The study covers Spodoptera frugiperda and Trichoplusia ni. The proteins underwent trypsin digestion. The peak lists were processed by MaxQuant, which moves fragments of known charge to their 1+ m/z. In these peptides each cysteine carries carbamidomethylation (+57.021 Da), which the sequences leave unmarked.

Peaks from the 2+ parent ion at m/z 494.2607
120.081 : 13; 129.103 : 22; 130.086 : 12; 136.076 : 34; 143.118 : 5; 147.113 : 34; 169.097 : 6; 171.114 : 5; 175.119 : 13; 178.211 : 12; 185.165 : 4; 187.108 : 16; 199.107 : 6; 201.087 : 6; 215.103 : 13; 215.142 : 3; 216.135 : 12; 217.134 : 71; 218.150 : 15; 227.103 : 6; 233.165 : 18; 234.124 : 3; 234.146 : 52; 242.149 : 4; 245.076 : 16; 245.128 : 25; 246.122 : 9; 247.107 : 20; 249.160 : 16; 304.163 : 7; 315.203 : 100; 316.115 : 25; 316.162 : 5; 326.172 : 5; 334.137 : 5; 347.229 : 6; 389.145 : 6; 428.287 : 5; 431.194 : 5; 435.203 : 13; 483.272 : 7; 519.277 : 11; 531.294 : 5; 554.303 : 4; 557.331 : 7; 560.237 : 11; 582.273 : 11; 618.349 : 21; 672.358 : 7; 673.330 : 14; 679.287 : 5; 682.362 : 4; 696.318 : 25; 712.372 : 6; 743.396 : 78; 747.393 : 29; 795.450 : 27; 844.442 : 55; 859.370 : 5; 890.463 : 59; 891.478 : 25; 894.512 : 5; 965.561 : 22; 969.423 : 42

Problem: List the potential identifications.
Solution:
#1 PFADELPAK 99%

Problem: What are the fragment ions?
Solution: 120.081 = immonium F, 129.103 = y1-H2O, 130.086 = y1-NH3, 147.113 = y1, 169.097 = internal PA, 217.134 = a2, 218.150 = y2, 245.076 = internal DE, 245.128 = b2, 315.203 = y3, 316.115 = internal ADE, 334.137 = internal FAD, 428.287 = y4, 431.194 = b4, 557.331 = y5, 560.237 = b5, 672.358 = y6, 743.396 = y7, 890.463 = y8

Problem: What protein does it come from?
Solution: Aconitate hydratase, mitochondrial (LOC113494725, A0A7E5VL02, Trichoplusia ni), residues 533 to 541.

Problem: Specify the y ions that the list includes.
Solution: y1, y2, y3, y4, y5, y6, y7 and y8.

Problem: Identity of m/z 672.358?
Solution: The ion observed at m/z 672.358 is y6. It represents the last 6 residues (DELPAK), charge 1+.

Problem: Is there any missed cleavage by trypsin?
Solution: Missed cleavages: none.